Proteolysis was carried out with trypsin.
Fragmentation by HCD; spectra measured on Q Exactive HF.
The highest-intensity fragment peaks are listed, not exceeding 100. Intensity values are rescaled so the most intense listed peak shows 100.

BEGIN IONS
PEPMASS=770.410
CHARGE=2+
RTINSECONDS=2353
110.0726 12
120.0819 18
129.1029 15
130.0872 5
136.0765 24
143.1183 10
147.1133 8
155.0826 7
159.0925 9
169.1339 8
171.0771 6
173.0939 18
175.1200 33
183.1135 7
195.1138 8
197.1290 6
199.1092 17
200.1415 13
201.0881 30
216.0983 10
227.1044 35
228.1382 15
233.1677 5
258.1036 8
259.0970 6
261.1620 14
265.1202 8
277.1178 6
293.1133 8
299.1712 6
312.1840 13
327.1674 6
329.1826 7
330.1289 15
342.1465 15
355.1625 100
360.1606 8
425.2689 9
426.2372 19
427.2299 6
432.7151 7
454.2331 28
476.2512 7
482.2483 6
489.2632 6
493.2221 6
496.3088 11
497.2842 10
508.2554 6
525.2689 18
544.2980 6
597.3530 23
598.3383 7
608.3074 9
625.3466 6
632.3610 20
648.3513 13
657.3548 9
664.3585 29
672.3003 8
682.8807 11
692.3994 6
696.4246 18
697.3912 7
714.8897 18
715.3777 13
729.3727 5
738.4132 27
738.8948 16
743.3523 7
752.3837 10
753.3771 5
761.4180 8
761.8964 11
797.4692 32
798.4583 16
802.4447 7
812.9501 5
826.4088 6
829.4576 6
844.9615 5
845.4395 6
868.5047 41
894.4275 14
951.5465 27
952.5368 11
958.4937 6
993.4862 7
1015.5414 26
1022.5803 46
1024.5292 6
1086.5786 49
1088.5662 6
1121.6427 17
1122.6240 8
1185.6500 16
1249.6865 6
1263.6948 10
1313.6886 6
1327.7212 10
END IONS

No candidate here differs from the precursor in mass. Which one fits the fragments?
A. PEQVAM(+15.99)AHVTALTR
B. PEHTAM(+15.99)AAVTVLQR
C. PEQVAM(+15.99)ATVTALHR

Answer: C

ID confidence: near certain, 99%
Peak identities:
m/z 175.1200: y1
m/z 312.1840: y2
m/z 425.2689: y3
m/z 496.3088: y4
m/z 597.3530: y5
m/z 696.4246: y6
m/z 797.4692: y7
m/z 868.5047: y8
m/z 1015.5414: y9
m/z 1086.5786: y10
m/z 1185.6500: y11
m/z 1313.6886: y12
m/z 657.3548: y12^2+
m/z 227.1044: b2
m/z 355.1625: b3
m/z 454.2331: b4
m/z 525.2689: b5
m/z 672.3003: b6
m/z 743.3523: b7
m/z 426.2372: y8-NH3^2+
m/z 951.5465: y9-CH4SO
m/z 1022.5803: y10-CH4SO
m/z 648.3513: y12-H2O^2+
m/z 608.3074: b6-CH4SO
m/z 199.1092: a2
m/z 327.1674: a3
m/z 761.8964: prec-NH3^2+
m/z 155.0826: internal AT-H2O
m/z 173.0939: internal AT
m/z 200.1415: internal QV-CO
m/z 228.1382: internal QV
m/z 299.1712: internal QVA
m/z 110.0726: H immonium